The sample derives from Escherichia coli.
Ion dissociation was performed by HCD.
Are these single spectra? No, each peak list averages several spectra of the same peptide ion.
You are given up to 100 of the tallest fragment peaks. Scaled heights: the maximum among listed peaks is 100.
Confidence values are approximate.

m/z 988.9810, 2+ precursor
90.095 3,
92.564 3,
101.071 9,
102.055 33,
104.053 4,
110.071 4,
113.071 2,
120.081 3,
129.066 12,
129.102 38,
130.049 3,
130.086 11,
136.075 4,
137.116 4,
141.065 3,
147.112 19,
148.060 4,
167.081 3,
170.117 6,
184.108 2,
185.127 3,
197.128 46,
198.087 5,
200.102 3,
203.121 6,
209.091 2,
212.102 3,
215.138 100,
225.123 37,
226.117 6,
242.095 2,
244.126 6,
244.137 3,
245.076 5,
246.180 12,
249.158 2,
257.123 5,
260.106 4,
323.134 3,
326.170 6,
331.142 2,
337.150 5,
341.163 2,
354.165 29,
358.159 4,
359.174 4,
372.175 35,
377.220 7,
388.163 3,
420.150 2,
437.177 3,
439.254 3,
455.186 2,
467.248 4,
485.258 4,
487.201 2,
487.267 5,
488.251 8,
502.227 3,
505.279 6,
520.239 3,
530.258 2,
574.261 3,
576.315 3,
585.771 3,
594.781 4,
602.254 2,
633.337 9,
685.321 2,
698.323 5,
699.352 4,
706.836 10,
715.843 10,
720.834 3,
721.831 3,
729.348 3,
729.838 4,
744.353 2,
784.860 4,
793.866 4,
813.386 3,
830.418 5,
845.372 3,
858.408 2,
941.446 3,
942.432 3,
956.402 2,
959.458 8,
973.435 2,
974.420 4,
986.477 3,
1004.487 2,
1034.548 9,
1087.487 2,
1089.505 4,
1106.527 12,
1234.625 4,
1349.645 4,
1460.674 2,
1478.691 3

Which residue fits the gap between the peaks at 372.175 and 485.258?
The gap comes to 113.083. The residue that fits is leucine or isoleucine (L/I), residue mass 113.084.

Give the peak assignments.
y1+ 147.11
y2+ 246.18
y3+ 377.22
y4+ 505.28
y5+ 576.32
y6+ 633.34
y10++ 585.77
b3+ 372.18
b4+ 485.26
y1-H2O+ 129.10
y1-NH3+ 130.09
y4-H2O+ 487.27
y4-NH3+ 488.25
y8-CH4SO+ 830.42
y9-CH4SO+ 959.46
y10-CH4SO+ 1106.53
b2-H2O+ 225.12
b3-H2O+ 354.17
b4-H2O+ 467.25
a1+ 102.06
a2+ 215.14
internal GA 129.07
internal LA 185.13
internal AQ 200.10
internal GAQ 257.12
internal QM 260.11
internal AQM 331.14
internal QMV 359.17
internal GAQM 388.16
Q immonium 101.07
M immonium 104.05
F immonium 120.08

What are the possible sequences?
1. EIELADK(+8)FENM(ox)GAQMVK	99%

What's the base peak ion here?
The peak at m/z 215.138 comes from a2+, that is, the first 2 residues (EI), charge 1+, minus CO.

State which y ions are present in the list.
y1, y2, y3, y4, y5, y6 and y10.